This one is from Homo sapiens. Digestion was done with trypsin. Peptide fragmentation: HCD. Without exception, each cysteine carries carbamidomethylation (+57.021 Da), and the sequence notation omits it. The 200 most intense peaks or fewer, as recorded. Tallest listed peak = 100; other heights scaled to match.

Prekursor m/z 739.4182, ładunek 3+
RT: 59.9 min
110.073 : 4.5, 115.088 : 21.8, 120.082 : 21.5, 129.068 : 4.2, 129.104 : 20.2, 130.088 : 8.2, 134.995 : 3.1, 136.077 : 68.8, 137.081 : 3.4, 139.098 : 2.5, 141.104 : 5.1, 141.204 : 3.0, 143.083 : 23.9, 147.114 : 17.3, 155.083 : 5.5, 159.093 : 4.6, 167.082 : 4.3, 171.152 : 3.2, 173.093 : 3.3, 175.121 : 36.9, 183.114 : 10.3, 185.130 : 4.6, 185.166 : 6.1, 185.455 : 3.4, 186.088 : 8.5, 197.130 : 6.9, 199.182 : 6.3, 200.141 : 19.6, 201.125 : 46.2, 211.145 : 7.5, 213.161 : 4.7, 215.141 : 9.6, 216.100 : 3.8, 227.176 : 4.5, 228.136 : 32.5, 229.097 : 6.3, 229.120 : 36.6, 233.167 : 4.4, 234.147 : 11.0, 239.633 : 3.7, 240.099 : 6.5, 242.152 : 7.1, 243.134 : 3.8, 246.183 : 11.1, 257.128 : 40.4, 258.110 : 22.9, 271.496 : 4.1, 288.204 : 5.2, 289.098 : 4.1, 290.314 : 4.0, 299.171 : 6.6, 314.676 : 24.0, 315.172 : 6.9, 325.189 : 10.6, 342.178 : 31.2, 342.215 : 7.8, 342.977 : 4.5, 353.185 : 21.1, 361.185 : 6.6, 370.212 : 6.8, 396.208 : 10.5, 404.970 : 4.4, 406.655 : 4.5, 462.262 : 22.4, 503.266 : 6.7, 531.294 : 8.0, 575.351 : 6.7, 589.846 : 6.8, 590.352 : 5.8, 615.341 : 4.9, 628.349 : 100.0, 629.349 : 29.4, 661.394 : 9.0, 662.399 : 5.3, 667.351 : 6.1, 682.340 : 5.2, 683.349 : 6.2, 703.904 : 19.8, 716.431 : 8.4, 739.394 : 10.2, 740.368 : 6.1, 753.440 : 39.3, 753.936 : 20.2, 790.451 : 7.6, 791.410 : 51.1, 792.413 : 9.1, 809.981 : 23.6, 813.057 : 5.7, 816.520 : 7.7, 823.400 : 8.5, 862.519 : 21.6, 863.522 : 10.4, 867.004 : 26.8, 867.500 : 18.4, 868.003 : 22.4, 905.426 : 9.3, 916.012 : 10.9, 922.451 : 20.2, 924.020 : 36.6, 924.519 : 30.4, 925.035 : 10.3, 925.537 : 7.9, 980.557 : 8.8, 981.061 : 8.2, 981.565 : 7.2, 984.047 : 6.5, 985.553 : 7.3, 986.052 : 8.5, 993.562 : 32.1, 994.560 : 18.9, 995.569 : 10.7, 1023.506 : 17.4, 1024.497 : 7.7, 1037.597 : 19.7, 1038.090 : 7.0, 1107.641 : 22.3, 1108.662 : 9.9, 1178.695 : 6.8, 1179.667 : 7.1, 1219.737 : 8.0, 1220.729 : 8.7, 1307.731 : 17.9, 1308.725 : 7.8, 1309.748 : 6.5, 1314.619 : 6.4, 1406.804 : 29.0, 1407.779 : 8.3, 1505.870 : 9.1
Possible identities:
  AANLNNLVVEAYQKLISEVK (secure, 99%)
PTMs: none
Elemental formula: C99H166N26O31
Intensity explained: 42%
Bond coverage: 15 of 19
Protein match: Integrin beta-8 (ITGB8, P26012)
Protein positions: 370-389
Taxon: Homo sapiens
Residues the ladder does not order: Y12-Q13, K14-L15, S17-E18
Peak annotations: 115.088 is a2, 129.104 is y1-18, 130.088 is y1-17, 136.077 is imm(Y), 137.081 is imm(Y) iso1, 143.083 is b2, 147.114 is y1, 240.099 is b3-17, 246.183 is y2, 257.128 is b3, 342.178 is NLN internal, 342.215 is a4, 353.185 is b4-17, 370.212 is b4, 462.262 is y4, 575.351 is y5, 589.846 is y10^2+, 590.352 is y10^2+ iso1, 703.904 is y12^2+, 753.440 is y13^2+, 753.936 is y13^2+ iso1, 809.981 is y14^2+, 816.520 is y7, 867.004 is y15^2+, 867.500 is y15^2+ iso1, 868.003 is y15^2+ iso2, 924.020 is y16^2+, 924.519 is y16^2+ iso1, 980.557 is y17^2+, 981.061 is y17^2+ iso1, 981.565 is y17^2+ iso2, 1037.597 is y18^2+, 1038.090 is y18^2+ iso1, 1107.641 is y9, 1178.695 is y10, 1307.731 is y11, 1308.725 is y11 iso1, 1406.804 is y12, 1505.870 is y13